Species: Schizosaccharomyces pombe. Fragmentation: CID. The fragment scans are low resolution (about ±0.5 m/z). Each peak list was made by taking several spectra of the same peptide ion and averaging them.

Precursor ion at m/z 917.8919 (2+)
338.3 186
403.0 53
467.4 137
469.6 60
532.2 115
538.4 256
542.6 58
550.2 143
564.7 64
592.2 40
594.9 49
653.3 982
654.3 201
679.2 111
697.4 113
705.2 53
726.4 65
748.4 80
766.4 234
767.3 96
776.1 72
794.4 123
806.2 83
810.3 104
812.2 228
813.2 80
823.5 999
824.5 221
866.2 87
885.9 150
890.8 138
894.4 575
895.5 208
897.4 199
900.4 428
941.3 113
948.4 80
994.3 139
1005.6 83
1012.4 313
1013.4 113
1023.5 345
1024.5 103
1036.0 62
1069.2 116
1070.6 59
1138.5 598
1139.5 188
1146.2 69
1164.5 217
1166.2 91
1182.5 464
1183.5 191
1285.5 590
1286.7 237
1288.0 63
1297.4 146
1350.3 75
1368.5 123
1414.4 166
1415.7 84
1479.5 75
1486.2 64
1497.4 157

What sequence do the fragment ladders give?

The precursor, m/z 917.8919 with charge state 2+, has neutral mass 1833.769 Da.

y ions, from the C-terminus, starting at water plus a proton (19.018):
y2 338.3: +319.3 = perhaps R + Y (order unknown)
y3 467.4: +129.1 = E
y4 538.4: +71.0 = A
y5 653.3: +114.9 = D
y6 766.4: +113.1 = L/I
y7 823.5: +57.1 = G
y8 894.4: +70.9 = A
y9 1023.5: +129.1 = E
y10 1138.5: +115.0 = D
y11 1285.5: +147.0 = F
y12 1414.4: +128.9 = E
Subtracting the last y ion from MH+: 420.4 = an unassigned stretch

The b-ion series, read from the N-terminus, with a start of 1.007 (one proton):
b 550.2: +549.2 = an unassigned stretch
b 697.4: +147.2 = F
b 812.2: +114.8 = D
b 941.3: +129.1 = E
b 1012.4: +71.1 = A
b 1182.5: +170.1 = perhaps A + V, or G + L/I (order unknown)
b 1297.4: +114.9 = D
b 1368.5: +71.1 = A
Gap between the last b ion and the whole peptide (MH+, less water): 448.3 = an unassigned stretch

Sequence with mass gaps: <420.4>EFDEAGLDAE<319.3>. L is written for L/I.

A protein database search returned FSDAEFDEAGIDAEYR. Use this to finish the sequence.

FSDA accounts for the 420.4 gap (calc. 420.164).
YR accounts for the 319.3 gap (calc. 319.164).
Its calculated mass is 1833.769 Da, and the precursor gives 1833.769.

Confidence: firm, 99%
Identified fragments: 338.3: y2, 403.0: b4-H2O, 467.4: y3, 532.2: b5-H2O, 538.4: y4, 550.2: b5, 653.3: y5, 654.3: y5 M+1, 679.2: b6-H2O, 697.4: b6, 748.4: y6-H2O, 766.4: y6, 767.3: y6 M+1, 794.4: b7-H2O, 812.2: b7, 813.2: b7 M+1, 823.5: y7, 824.5: y7 M+1, 894.4: y8, 895.5: y8 M+1, 941.3: b8, 994.3: b9-H2O, 1012.4: b9, 1013.4: b9 M+1, 1023.5: y9, 1024.5: y9 M+1, 1138.5: y10, 1139.5: y10 M+1, 1164.5: b11-H2O, 1182.5: b11, 1183.5: b11 M+1, 1285.5: y11, 1286.7: y11 M+1, 1297.4: b12, 1368.5: b13, 1414.4: y12, 1479.5: b14-H2O